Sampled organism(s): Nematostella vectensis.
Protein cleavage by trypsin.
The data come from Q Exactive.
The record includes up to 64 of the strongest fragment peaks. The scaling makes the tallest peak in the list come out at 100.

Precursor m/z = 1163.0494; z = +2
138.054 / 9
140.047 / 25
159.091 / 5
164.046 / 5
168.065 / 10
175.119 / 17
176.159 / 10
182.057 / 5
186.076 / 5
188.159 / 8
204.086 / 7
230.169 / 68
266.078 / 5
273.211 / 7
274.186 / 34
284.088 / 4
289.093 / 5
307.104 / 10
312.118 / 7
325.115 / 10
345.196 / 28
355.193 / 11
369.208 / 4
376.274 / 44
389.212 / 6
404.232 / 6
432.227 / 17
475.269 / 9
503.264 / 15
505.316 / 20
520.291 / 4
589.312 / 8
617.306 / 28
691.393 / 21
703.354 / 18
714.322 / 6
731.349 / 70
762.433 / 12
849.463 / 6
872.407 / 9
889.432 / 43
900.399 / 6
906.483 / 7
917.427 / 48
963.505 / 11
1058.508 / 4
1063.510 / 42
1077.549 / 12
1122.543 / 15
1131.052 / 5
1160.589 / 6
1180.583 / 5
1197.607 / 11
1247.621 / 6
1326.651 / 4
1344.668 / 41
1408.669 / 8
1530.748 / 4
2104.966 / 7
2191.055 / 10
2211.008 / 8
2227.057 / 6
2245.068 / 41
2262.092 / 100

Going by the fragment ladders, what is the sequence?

Charge 2+ and m/z 1163.0494 put the neutral mass of the precursor at 2324.084 Da.

We read the y series from the C-terminus, starting from water plus a proton (19.018):
y1 376.274: +357.256 = K(+229.16)
y2 505.316: +129.042 = E
y3 691.393: +186.077 = W
y4 762.433: +71.040 = A
y5 849.463: +87.030 = S
y6 906.483: +57.020 = G
y7 963.505: +57.022 = G
y8 1077.549: +114.044 = N
y(n) 1408.669: +331.120 = residues left unassigned
From the final y ion to the whole peptide (MH+): 916.42 = residues left unassigned

For the b series, read from the N-terminus and start from a proton (1.007):
b1 345.196: +344.189 = D with the terminal +229.16
b2 432.227: +87.031 = S
b3 503.264: +71.037 = A
b4 617.306: +114.042 = N
b5 731.349: +114.043 = N
b6 917.427: +186.078 = W

Sequence with mass gaps: (tmt)-DSANNW[331.120 Da]NGGSAWEK(tmt).

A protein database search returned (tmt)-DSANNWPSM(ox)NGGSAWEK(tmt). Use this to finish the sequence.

Gap 331.120 -> PSM(ox) (331.120)
Calculated mass 2324.090 Da; observed 2324.084 Da.

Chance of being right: 99%
Fragment ions: imm. W at 159.091 | tag ion at 230.169 | b1+ at 345.196 | y1+ at 376.274 | a2+ at 404.232 | b2+ at 432.227 | a3+ at 475.269 | b3+ at 503.264 | y2+ at 505.316 | a4+ at 589.312 | b4+ at 617.306 | y3+ at 691.393 | a5+ at 703.354 | b5-NH3+ at 714.322 | b5+ at 731.349 | y4+ at 762.433 | y5+ at 849.463 | a6+ at 889.432 | b6-NH3+ at 900.399 | y6+ at 906.483 | b6+ at 917.427 | y7+ at 963.505 | y8+ at 1077.549 | prec-CH4SO++ at 1131.052 | y9-CH4SO+ at 1160.589 | y10-CH4SO+ at 1247.621 | y11-CH4SO+ at 1344.668 | y11+ at 1408.669 | y12-CH4SO+ at 1530.748